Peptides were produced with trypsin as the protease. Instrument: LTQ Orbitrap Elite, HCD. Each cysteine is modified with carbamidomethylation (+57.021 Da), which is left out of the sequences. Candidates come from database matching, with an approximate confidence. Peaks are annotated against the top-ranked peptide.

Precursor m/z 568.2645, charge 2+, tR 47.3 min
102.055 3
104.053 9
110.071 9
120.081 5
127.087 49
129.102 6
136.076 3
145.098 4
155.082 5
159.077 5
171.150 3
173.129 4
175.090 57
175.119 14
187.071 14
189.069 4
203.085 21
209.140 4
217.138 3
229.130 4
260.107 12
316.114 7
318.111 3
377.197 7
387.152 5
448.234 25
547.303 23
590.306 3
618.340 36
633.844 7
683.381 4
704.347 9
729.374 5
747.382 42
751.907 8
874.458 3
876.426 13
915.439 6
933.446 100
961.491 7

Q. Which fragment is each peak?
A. y1 +R 175.119; y3 +MA 377.197; y4 +A 448.234; y5 +V 547.303; y6 +A 618.340; y7 +E 747.382; y8 +E 876.426; y9 +G 933.446; b2 +AM 203.085; b3 +G 260.107; y2-NH3 229.130; y7-H2O 729.374; y9-H2O 915.439; a2 175.090; internal-GE-CO 159.077; internal-GE 187.071; internal-MG 189.069; internal-GEE 316.114; internal-MGE 318.111; internal-GEEA 387.152; immonium E 102.055; immonium M 104.053

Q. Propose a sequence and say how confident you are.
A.
#1 AMGEEAVAMAR | 99%

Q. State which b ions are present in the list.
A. b2 and b3.

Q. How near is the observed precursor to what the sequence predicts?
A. The calculated value is m/z 568.2654, and the resulting error is -1.5 ppm.

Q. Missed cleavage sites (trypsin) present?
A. No site was missed.

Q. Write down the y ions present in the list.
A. y1, y3, y4, y5, y6, y7, y8 and y9.